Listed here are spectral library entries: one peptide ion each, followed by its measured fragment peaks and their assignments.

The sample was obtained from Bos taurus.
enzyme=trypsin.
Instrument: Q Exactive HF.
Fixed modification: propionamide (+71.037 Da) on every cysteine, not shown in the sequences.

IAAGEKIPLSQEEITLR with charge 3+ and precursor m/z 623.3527
m/z 1185.636 I 100 <y(10)> / m/z 187.144 I 79 / m/z 129.102 I 68
m/z 157.133 I 64 <a(2)> / m/z 136.075 I 60 / m/z 284.197 I 58
m/z 849.386 I 56 / m/z 686.325 I 56 / m/z 185.128 I 52 <b(2)>
m/z 499.284 I 49 / m/z 629.308 I 49 / m/z 827.889 I 42
m/z 760.414 I 35 <y(6)> / m/z 147.112 I 29 / m/z 975.508 I 29 <y(8)>
m/z 212.955 I 29 / m/z 215.138 I 28 / m/z 175.118 I 27 <y(1)>
m/z 262.138 I 26 / m/z 249.122 I 25 / m/z 631.373 I 25 <y(5)>
m/z 927.517 I 24 / m/z 570.321 I 24 <b(6)> / m/z 171.113 I 23
m/z 143.118 I 22 / m/z 795.888 I 22 / m/z 212.980 I 22
m/z 464.257 I 22 / m/z 375.223 I 21 / m/z 845.364 I 21
m/z 502.334 I 21 <y(4)> / m/z 788.372 I 20 / m/z 598.369 I 20
m/z 877.980 I 18 <y(16)^2> / m/z 337.150 I 18 / m/z 683.405 I 17 <b(7)>
m/z 850.404 I 17 / m/z 218.151 I 17 / m/z 199.180 I 15
m/z 130.086 I 15 / m/z 962.467 I 15 / m/z 240.134 I 14
m/z 888.478 I 14 <y(7)> / m/z 181.097 I 14 / m/z 842.964 I 13
m/z 129.065 I 13 / m/z 315.160 I 13 / m/z 173.128 I 13
m/z 532.258 I 12 / m/z 890.450 I 12 / m/z 386.200 I 12 <internal AGEK>
m/z 655.939 I 12 / m/z 1168.637 I 11 / m/z 303.559 I 11
m/z 1305.339 I 11 / m/z 1155.610 I 11 / m/z 946.269 I 11
m/z 942.482 I 11 / m/z 435.744 I 10 / m/z 457.233 I 10
m/z 481.272 I 10 / m/z 182.186 I 9 / m/z 183.150 I 9
m/z 606.284 I 9
Reliability: 99%

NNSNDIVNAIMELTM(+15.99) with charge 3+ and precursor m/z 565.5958
m/z 166.053 I 100 <y(1)> / m/z 267.101 I 92 <y(2)> / m/z 120.081 I 50
m/z 133.086 I 42 / m/z 545.193 I 31 <b(5)> / m/z 641.258 I 28 <b(6)-NH3>
m/z 261.090 I 25 <internal ME> / m/z 658.278 I 25 <b(6)> / m/z 129.102 I 24
m/z 380.184 I 23 <y(3)> / m/z 547.905 I 22 / m/z 374.175 I 21 <internal IME>
m/z 147.113 I 20 / m/z 624.234 I 19 / m/z 640.265 I 19 <y(5)>
m/z 212.976 I 18 / m/z 740.320 I 18 <b(7)-NH3> / m/z 212.068 I 18 <b(2)-NH3>
m/z 158.092 I 16 <internal NA-CO> / m/z 229.093 I 16 <b(2)> / m/z 214.119 I 15 <internal VN>
m/z 622.259 I 15 <y(5)-H2O> / m/z 175.120 I 12 / m/z 186.087 I 12 <internal NA>
m/z 212.954 I 12 / m/z 317.110 I 12 <internal SND> / m/z 177.113 I 11
m/z 528.172 I 11 <b(5)-NH3> / m/z 184.071 I 11 / m/z 136.076 I 11
m/z 264.232 I 11 / m/z 299.172 I 11 <internal NAI> / m/z 476.281 I 11
m/z 157.135 I 11 / m/z 575.351 I 11 / m/z 511.146 I 11
m/z 362.173 I 10 <y(3)-H2O> / m/z 491.215 I 10 <y(4)-H2O> / m/z 527.188 I 10 <b(5)-H2O>
m/z 436.198 I 10 / m/z 185.092 I 10 / m/z 925.405 I 10 <b(9)-NH3>
m/z 460.286 I 9 / m/z 146.634 I 9 / m/z 757.346 I 9 <b(7)>
m/z 623.246 I 9 / m/z 215.139 I 9 <internal LT> / m/z 195.043 I 9
m/z 145.086 I 9 / m/z 233.097 I 9 <internal ME-CO> / m/z 124.081 I 9
m/z 254.151 I 9 / m/z 475.221 I 8 <internal MELT> / m/z 252.132 I 8
m/z 173.128 I 8 / m/z 571.238 I 8 / m/z 453.488 I 8
m/z 279.395 I 7 / m/z 189.086 I 7 / m/z 425.444 I 7
Reliability: 99%

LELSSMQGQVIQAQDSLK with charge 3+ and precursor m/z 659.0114
m/z 789.410 I 100 <y(7)> / m/z 902.486 I 98 <y(8)> / m/z 661.346 I 88 <y(6)>
m/z 243.134 I 82 <b(2)> / m/z 413.180 I 62 / m/z 215.139 I 60 <a(2)>
m/z 772.387 I 53 <y(7)-NH3> / m/z 1001.557 I 52 <y(9)> / m/z 894.536 I 52
m/z 242.151 I 38 <internal IQ> / m/z 512.252 I 38 / m/z 186.086 I 37 <internal QG>
m/z 175.119 I 35 / m/z 136.076 I 33 / m/z 386.203 I 32 <y(7)-H2O^2>
m/z 303.563 I 29 / m/z 771.388 I 29 <y(7)-H2O> / m/z 227.101 I 29
m/z 173.128 I 26 <internal LS-CO> / m/z 1186.643 I 24 <y(11)> / m/z 347.230 I 23 <y(3)>
m/z 447.774 I 22 / m/z 484.251 I 21 / m/z 183.150 I 19
m/z 147.113 I 19 <y(1)> / m/z 1074.536 I 19 / m/z 201.123 I 19 <internal LS>
m/z 356.217 I 19 <b(3)> / m/z 260.194 I 19 <y(2)> / m/z 159.969 I 17
m/z 207.299 I 15 / m/z 205.055 I 15 / m/z 157.134 I 15
m/z 163.033 I 14
Reliability: 99%

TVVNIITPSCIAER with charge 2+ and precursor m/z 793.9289
m/z 1060.540 I 100 <y(9)> / m/z 947.458 I 94 <y(8)> / m/z 846.406 I 69 <y(7)>
m/z 175.119 I 45 <y(1)> / m/z 201.123 I 44 <b(2)> / m/z 394.178 I 41
m/z 214.118 I 40 <internal VN> / m/z 212.973 I 36 / m/z 186.123 I 35 <internal VN-CO>
m/z 267.117 I 34 / m/z 295.112 I 34 / m/z 136.075 I 27
m/z 173.128 I 24 <a(2)> / m/z 948.450 I 24 / m/z 1194.520 I 24
m/z 527.318 I 21 <b(5)> / m/z 414.232 I 21 <b(4)> / m/z 1287.689 I 21
m/z 147.112 I 20 / m/z 1293.579 I 19 / m/z 1137.488 I 19
m/z 523.261 I 19 / m/z 410.240 I 18 / m/z 939.554 I 18
m/z 776.840 I 16 / m/z 509.299 I 15 / m/z 495.267 I 15
m/z 792.170 I 15 / m/z 256.136 I 15 / m/z 228.133 I 15 <internal NI>
m/z 478.161 I 14 / m/z 280.479 I 14 / m/z 225.242 I 14
m/z 264.885 I 13 / m/z 161.623 I 13 / m/z 193.159 I 12
Reliability: 99%